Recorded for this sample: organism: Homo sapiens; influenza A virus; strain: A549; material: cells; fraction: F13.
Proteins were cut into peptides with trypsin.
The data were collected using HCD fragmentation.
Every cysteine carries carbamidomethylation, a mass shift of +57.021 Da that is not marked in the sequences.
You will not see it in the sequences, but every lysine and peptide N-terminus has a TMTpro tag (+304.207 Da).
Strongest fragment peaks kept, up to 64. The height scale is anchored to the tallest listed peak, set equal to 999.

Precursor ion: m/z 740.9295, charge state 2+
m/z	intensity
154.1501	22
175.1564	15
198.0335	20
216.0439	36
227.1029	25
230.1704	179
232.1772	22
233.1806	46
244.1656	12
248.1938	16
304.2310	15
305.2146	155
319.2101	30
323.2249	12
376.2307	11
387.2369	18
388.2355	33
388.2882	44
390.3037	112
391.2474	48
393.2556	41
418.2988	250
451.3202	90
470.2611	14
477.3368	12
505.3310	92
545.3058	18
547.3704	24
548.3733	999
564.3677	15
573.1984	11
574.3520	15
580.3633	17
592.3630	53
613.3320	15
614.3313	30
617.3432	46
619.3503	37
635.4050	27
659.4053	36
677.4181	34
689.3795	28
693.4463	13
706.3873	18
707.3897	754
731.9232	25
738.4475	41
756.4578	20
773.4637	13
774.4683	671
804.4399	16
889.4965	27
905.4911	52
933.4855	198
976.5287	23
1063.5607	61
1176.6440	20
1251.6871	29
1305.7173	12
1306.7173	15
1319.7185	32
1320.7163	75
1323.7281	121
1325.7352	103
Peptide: LSSDPEPK 0.99
Matched intensity: 74%
Bonds covered: 7 of 7
Source protein: Protein RRP5 homolog (PDCD11, Q14690)
Species: Homo sapiens
Residues the ladder does not order: none
Peaks accounted for:
227.1029,int(PE)
305.2146,intact tag
390.3037,a1
418.2988,b1
451.3202,y1
477.3368,a2
505.3310,b2
548.3733,y2
564.3677,a3
574.3520,b3-18
592.3630,b3
659.4053,y3-18
677.4181,y3
689.3795,b4-18
707.3897,b4
731.9232,prec-18^2
756.4578,y4-18
774.4683,y4
804.4399,b5
889.4965,y5
905.4911,a6
933.4855,b6
976.5287,y6
1063.5607,y7